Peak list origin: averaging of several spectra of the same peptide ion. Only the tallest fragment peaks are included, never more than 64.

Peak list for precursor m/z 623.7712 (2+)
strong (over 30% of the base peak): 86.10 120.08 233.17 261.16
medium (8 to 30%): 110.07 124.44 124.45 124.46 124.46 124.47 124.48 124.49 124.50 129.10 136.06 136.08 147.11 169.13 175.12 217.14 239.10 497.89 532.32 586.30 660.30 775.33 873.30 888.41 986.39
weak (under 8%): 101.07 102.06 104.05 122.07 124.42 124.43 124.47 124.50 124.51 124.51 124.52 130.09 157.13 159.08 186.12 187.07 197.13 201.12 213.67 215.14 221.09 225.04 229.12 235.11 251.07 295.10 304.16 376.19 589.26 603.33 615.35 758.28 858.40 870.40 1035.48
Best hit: IFLDAS(+79.97)SEER (55%); IFLDASS(+79.97)EER (40%)
These differ only in where the modification sits.
From protein: Cytidylate kinase (cmk, P0A6I0)
Protein positions: 145-154
Protein's organism: Escherichia coli
Peak assignments, taking the likeliest candidate:
mz,ion
86.10,imm L/I
102.06,imm E
120.08,imm F
159.08,int(DA-CO)
175.12,y1
187.07,int(DA)
201.12,int(LD-CO)
229.12,int(LD)
233.17,a2
261.16,b2
304.16,y2
376.19,int(FLD)
589.26,y5-H3PO4
660.30,y6-H3PO4
758.28,y6
775.33,y7-H3PO4
873.30,y7
888.41,y8-H3PO4
986.39,y8
1035.48,y9-H3PO4

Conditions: organism=Escherichia coli. The fragments were produced by HCD.